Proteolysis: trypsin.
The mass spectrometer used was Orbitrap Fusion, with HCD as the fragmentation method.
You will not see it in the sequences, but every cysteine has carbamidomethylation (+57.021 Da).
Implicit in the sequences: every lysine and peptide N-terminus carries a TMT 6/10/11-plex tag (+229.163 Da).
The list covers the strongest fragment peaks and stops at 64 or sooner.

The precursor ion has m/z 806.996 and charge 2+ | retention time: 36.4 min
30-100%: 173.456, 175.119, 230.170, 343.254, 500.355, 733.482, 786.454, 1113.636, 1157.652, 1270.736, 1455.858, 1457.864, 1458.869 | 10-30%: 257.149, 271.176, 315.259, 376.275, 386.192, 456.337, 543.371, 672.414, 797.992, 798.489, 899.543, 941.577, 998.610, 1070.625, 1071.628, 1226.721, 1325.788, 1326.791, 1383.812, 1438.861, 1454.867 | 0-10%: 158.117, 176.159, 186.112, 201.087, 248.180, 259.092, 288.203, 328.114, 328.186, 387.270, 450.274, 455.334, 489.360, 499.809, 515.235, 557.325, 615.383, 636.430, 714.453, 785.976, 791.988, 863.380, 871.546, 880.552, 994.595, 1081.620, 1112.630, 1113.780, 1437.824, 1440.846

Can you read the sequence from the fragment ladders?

The precursor m/z of 806.996 at charge 2+ translates to a neutral mass of 1611.977 Da.

In the y series, reading runs from the C-terminus and begins at water plus a proton (19.018):
y1 175.119: +156.101 = R
y2 288.203: +113.084 = L/I
y3 387.270: +99.067 = V
y4 500.355: +113.085 = L/I
y5 615.383: +115.028 = D
y6 714.453: +99.070 = V
y8 941.577: +227.124 = a gap that fits A + R, or L/I + N, or Q + V (order open)
y9 1070.625: +129.048 = E
y10 1157.652: +87.027 = S
y11 1270.736: +113.084 = L/I
Going from the last y ion to the whole peptide (MH+): 342.25 = L/I with the terminal +229.16

b ladder, read from the N-terminal end, beginning with a proton (1.007):
b1 343.254: +342.247 = L/I with the terminal +229.16
b2 456.337: +113.083 = L/I
b3 543.371: +87.034 = S
b4 672.414: +129.043 = E
b5 786.454: +114.040 = N
b6 899.543: +113.089 = L/I
b7 998.610: +99.067 = V
b8 1113.636: +115.026 = D
b9 1226.721: +113.085 = L/I
b10 1325.788: +99.067 = V
b11 1438.861: +113.073 = L/I
Subtract the last b ion from the whole peptide (MH+, less water): 156.11 = R

ILSENIVDLVLR matches; calculated mass 1611.976 Da. Telling L from I takes more than these masses.

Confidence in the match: 99%
Fragment ions: 500.355 -> y4; 1270.736 -> y11; 1113.636 -> b8; 230.170 -> whole tag; 343.254 -> b1; 1157.652 -> y10; 175.119 -> y1; 786.454 -> b5; 315.259 -> a1; 456.337 -> b2; 798.489 -> parent-NH3++; 899.543 -> b6; 1226.721 -> b9; 941.577 -> y8; 998.610 -> b7; 271.176 -> y2-NH3; 1438.861 -> b11; 672.414 -> b4; 797.992 -> parent-H2O++; 543.371 -> b3; 1326.791 -> b10 isotope; 1325.788 -> b10; 1071.628 -> y9 isotope; 1070.625 -> y9; 288.203 -> y2; 714.453 -> y6; 328.186 -> int. IVD; 615.383 -> y5; 871.546 -> a6; 387.270 -> y3